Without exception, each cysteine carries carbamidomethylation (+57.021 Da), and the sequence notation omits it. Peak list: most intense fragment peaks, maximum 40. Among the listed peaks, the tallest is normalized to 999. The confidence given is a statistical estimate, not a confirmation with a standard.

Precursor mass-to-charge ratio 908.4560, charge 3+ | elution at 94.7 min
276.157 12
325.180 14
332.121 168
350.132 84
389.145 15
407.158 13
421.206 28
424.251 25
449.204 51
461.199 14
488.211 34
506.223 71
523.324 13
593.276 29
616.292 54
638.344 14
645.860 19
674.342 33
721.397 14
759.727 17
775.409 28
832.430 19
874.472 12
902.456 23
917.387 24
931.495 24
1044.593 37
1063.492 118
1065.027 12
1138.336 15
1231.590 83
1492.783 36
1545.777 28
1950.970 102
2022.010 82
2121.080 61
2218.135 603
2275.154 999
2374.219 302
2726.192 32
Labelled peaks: {"y2 +EK": 276.157, "y4 +MW": 593.276, "y8": 1063.492, "y10 +PA": 1231.590, "y10++": 616.292, "y17": 1950.970, "y18 +A": 2022.010, "y19 +V": 2121.080, "y20 +P": 2218.135, "y21 +G": 2275.154, "y22 +V": 2374.219, "b3 +DSF": 350.132, "b4 +V": 449.204, "b5 +G": 506.223, "b15": 1492.783, "b3-H2O": 332.121, "b5-H2O": 488.211, "a4": 421.206, "precursor-H2O+++": 902.456}
Possible sequences:
1. DSFVGPVAVVDGHVLPAPPFEMWEK: 0.90
Mods: none
Molecular formula: C128H187N29O35S
Monoisotopic mass: 2722.3465 Da
Precursor mass error: -0.1 ppm
Share of listed intensity explained: 87%
Bond coverage: 10 of 24
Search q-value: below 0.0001
Stretches of unproven order: D1-F3, V9-L15, P16-A17, P18-E21, M22-W23, E24-K25

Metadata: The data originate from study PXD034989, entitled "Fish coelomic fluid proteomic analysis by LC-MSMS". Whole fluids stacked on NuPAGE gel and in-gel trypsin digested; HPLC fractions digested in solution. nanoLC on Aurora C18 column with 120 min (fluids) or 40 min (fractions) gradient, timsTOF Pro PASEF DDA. The proteins were cleaved with trypsin. Which instrument? timsTOF Pro.